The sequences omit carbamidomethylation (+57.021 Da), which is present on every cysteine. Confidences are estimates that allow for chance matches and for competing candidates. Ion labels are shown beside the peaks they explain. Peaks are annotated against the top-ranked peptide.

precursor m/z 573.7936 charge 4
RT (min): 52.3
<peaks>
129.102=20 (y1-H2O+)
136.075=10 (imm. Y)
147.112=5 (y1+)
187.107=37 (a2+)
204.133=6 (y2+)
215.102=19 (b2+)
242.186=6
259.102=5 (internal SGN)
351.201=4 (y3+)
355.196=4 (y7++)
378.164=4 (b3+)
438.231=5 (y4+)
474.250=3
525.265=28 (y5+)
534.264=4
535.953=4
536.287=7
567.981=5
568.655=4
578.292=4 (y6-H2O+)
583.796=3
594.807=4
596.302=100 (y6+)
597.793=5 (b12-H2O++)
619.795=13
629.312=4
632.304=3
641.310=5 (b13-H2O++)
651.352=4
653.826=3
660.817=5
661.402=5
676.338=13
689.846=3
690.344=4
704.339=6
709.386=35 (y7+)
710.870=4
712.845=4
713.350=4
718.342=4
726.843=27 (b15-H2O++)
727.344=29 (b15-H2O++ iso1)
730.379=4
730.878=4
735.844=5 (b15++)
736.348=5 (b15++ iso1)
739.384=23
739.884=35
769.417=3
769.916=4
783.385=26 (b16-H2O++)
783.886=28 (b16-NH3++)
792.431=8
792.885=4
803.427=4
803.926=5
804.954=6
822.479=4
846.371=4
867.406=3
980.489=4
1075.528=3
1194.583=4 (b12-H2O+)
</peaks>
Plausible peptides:
1. DVYGGAHQTLGLSGNLIASSFGK (90%)
Calculated mass: 2291.1546 Da
Precursor mass error: -4.1 ppm
Bond coverage: 10 of 22
Protein: 4'-phosphopantetheine phosphatase (PANK4, Q9NVE7)
Organism: Homo sapiens
Order not fixed by the main ion series: D1-V2, G4-N15

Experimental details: The sample was sourced from Homo sapiens. Enzyme used for proteolysis: trypsin. Fragmentation: HCD.